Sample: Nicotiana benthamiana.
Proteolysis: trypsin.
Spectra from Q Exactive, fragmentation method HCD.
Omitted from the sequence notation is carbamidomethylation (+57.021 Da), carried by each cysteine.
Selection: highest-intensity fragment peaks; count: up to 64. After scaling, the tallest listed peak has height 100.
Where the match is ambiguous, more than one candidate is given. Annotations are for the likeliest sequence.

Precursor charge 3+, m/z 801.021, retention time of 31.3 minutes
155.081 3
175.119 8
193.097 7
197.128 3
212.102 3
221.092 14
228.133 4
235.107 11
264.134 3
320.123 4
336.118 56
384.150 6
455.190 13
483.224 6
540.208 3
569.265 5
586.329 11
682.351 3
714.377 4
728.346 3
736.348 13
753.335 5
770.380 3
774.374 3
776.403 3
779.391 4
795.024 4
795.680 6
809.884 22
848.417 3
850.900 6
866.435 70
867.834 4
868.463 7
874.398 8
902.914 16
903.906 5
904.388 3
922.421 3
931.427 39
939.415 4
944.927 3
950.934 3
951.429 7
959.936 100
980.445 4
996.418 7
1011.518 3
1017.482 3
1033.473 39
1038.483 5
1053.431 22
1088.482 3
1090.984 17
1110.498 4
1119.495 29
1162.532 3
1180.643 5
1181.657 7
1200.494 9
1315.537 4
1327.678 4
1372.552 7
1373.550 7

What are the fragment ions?
175.119 [y1 +R], 569.265 [y5], 682.351 [y6 +L], 866.435 [y8 +PS], 1038.483 [y10 +GD], 736.348 [y14²⁺], 809.884 [y15²⁺ +F], 874.398 [y16²⁺ +E], 902.914 [y17²⁺ +G], 931.427 [y18²⁺ +G], 959.936 [y19²⁺ +G], 1033.473 [y20²⁺ +F], 1090.984 [y21²⁺ +D], 1119.495 [y22²⁺ +G], 221.092 [b2 +YG], 336.118 [b3 +D], 540.208 [b5 +FG], 848.417 [y8-H2O], 922.421 [y18-H2O²⁺], 950.934 [y19-H2O²⁺], 951.429 [y19-NH3²⁺], 1110.498 [y22-H2O²⁺], 193.097 [a2], 795.024 [prec-H2O³⁺], 320.123 [int GDF]

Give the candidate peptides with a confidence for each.
* YGDFGGGEFGGYRGDPSLGYSSR (99%)

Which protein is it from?
Heterogeneous nuclear ribonucleoprotein 1-like (LOC104220629, A0A1U7W5C3, Nicotiana sylvestris), residues 251 to 273 (shared; other genes: 1).

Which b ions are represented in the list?
b2, b3 and b5.